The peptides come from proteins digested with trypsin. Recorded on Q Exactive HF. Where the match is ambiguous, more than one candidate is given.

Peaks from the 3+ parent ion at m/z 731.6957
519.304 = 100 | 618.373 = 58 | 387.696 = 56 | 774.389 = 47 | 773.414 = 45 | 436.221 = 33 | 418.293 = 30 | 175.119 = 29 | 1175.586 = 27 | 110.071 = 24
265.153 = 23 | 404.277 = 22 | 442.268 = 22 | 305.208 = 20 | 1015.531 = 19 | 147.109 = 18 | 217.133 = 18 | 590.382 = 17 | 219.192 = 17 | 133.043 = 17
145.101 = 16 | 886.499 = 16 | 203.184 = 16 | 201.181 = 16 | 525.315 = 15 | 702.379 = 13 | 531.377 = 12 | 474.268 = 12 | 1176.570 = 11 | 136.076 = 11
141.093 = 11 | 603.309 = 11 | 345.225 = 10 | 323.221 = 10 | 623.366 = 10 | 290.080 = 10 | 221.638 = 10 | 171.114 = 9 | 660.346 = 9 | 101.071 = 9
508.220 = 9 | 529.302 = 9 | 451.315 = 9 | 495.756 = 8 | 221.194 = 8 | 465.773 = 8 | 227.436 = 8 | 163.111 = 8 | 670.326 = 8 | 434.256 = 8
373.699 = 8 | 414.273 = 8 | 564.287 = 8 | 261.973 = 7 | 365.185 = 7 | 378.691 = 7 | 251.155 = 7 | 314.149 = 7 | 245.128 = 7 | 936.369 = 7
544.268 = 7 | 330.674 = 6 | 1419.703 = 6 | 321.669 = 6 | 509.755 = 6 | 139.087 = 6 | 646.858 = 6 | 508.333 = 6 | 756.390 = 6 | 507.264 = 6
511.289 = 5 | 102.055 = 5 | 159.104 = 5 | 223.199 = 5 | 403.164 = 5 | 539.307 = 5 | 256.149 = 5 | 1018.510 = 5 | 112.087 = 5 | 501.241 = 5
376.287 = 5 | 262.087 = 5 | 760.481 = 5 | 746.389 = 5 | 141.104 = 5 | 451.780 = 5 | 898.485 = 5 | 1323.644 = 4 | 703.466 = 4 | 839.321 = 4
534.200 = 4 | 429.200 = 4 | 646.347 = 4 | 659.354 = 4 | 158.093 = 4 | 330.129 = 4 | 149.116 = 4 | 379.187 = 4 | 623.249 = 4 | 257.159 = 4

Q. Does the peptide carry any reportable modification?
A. Modified: yes (an iTRAQ 8-plex tag on the N-terminus and carbamidomethylation on C7).

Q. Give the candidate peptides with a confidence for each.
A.
#1 [iTRAQ8plex]-HSMNPFC[Carbamidomethyl]EIAVEEAVR: 0.99

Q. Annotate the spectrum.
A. [(387.696, "b4++"), (774.389, "b4"), (773.414, "y7"), (436.221, "b5++"), (175.119, "y1"), (1175.586, "y10"), (110.071, "H immonium"), (265.153, "b2++"), (442.268, "b1"), (1015.531, "y9"), (133.043, "C(cam) immonium"), (886.499, "y8"), (702.379, "y6"), (474.268, "y4"), (603.309, "y5"), (345.225, "y3"), (221.638, "b1++"), (660.346, "b3"), (529.302, "b2"), (414.273, "a1"), (378.691, "b4-H2O++"), (330.674, "b3++"), (1419.703, "y12"), (321.669, "b3-H2O++"), (509.755, "b6++"), (756.390, "b4-H2O"), (511.289, "b2-H2O"), (102.055, "E immonium"), (403.164, "internal C[Carbamidomethyl]EI"), (256.149, "b2-H2O++"), (1018.510, "b6"), (112.087, "R-NH3 immonium"), (501.241, "b6-NH3++"), (746.389, "a4"), (534.200, "internal PFC[Carbamidomethyl]E"), (429.200, "internal AVEE"), (158.093, "y1-NH3"), (330.129, "internal EEA"), (379.187, "b4-NH3++"), (257.159, "y2-NH3")]

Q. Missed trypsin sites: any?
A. There are none.

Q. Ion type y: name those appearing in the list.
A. y1, y3, y4, y5, y6, y7, y8, y9, y10 and y12.

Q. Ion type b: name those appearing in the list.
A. b1, b2, b3, b4, b5 and b6.